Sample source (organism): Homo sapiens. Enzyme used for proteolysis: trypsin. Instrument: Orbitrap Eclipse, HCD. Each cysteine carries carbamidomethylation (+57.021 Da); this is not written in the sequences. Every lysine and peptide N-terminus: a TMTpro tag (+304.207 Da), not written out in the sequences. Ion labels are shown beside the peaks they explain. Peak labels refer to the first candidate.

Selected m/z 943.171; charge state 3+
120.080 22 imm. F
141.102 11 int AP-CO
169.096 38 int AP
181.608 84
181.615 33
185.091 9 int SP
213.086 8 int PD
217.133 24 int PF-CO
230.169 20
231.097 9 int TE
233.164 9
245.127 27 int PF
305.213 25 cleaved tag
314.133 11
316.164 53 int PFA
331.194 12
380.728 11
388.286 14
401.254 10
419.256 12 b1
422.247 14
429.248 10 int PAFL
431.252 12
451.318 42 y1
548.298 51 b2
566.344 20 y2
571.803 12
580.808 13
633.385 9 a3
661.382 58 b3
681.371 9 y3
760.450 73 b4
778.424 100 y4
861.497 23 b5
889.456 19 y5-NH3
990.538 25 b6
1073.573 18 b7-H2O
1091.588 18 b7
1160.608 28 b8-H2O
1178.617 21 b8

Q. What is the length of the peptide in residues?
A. 20 residues.

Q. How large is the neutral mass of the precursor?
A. 2826.491 Da, where the mass equals 3 times (m/z − 1.00728).

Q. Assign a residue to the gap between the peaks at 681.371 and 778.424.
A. The gap is 97.053, which matches proline (P), residue mass 97.053.

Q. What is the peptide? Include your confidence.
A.
1. NEIVTETSPFAPAFLQPDDK (confidence 99%)

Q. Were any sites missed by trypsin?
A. There are none.

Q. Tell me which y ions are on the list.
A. y1, y2, y3 and y4.

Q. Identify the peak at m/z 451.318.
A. That's y1 at m/z 451.318, in other words the last residue (K), charge 1+.

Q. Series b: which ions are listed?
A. b1, b2, b3, b4, b5, b6, b7 and b8.